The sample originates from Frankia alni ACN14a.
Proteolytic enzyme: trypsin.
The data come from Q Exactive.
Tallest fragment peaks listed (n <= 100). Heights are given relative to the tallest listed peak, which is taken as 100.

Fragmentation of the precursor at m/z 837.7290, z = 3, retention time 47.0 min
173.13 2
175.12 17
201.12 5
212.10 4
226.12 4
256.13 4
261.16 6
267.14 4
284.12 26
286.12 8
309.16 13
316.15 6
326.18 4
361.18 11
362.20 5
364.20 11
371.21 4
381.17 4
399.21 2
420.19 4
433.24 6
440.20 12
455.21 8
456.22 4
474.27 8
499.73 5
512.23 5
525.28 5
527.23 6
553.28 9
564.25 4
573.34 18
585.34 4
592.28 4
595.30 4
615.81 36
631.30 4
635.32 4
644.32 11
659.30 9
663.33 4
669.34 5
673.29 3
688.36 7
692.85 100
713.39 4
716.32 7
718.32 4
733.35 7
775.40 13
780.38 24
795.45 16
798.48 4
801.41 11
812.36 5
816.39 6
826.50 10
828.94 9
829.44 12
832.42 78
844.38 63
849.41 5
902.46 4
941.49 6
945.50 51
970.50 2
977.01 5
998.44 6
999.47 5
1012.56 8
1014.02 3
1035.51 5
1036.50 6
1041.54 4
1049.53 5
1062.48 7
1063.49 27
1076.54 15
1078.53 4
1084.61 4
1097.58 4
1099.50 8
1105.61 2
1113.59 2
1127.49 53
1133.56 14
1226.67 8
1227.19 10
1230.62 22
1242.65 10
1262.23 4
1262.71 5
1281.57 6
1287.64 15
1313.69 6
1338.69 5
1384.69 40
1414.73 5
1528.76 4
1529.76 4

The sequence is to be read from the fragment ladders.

At charge 3+, a precursor m/z of 837.7290 gives a neutral mass of 2510.165 Da.

The y ions, taken from the C-terminus, build up from water plus a proton (19.018):
y1 175.12: +156.10 = R
y 361.18: +186.06 = maybe W, or A + D, or E + G; order not shown
y 474.27: +113.09 = L/I
y 573.34: +99.07 = V
y 688.36: +115.02 = D
y 775.40: +87.04 = S
y 832.42: +57.02 = G
y 945.50: +113.08 = L/I
y 1076.54: +131.04 = M
y 1133.56: +57.02 = G
y 1230.62: +97.06 = P
y 1287.64: +57.02 = G
y 1384.69: +97.05 = P
Taking the last y ion from MH+ leaves 1126.48 = a gap (residues unknown)

The b-ion series, read from the N-terminus, with a start of 1.007 (one proton):
b 455.21: +454.20 = a gap (residues unknown)
b 512.23: +57.02 = G
b 659.30: +147.07 = F
b 716.32: +57.02 = G
b 844.38: +128.06 = Q
b 998.44: +154.06 = maybe G + P; order not shown
b 1127.49: +129.05 = E
b 1281.57: +154.08 = maybe G + P; order not shown

That gives [454.20]GFGQ[154.06]EPGPGMLGSDVL[186.06]R; these steps do not settle the rest. Each L may be isoleucine.

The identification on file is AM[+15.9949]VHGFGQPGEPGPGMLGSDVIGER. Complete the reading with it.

The gap of 454.20 is AM[+15.9949]VH, calculated 454.200.
The gap of 154.06 is PG, calculated 154.074.
The gap of 186.06 is GE, calculated 186.064.
The whole peptide comes to 2510.168 Da, against 2510.165 measured.

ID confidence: 99%
Marked peaks: {"y1": 175.12, "internal GPG": 212.10, "internal QP": 226.12, "internal PGE": 284.12, "internal PGM": 286.12, "internal PGPG": 309.16, "y3": 361.18, "internal PGEP": 381.17, "internal PGML": 399.21, "internal PGPGM": 440.20, "b4": 455.21, "y4": 474.27, "b10^2": 499.73, "b5": 512.23, "internal PGPGML": 553.28, "b11^2": 564.25, "y5": 573.34, "b6-CH4SO": 595.30, "y12^2": 615.81, "a6": 631.30, "y13-H2O^2": 635.32, "y13^2": 644.32, "b6": 659.30, "y6": 688.36, "y14^2": 692.85, "b7": 716.32, "b15^2": 718.32, "y7": 775.40, "b8-CH4SO": 780.38, "a8": 816.39, "y8": 832.42, "b8": 844.38, "y9": 945.50, "b10": 998.44, "b11-CH4SO": 1063.49, "y10": 1076.54, "a11": 1099.50, "b11": 1127.49, "y11": 1133.56, "y12": 1230.62, "b13": 1281.57, "y13": 1287.64, "y14": 1384.69}
Another precursor seems to contribute: RSELVQIWTEATNK (2+), giving y2 261.16, y4 433.24, b5 585.34, y6 663.33, b6 713.39, y7 849.41, b8 1012.56, b10 1242.65, b11 1313.69, b12 1414.73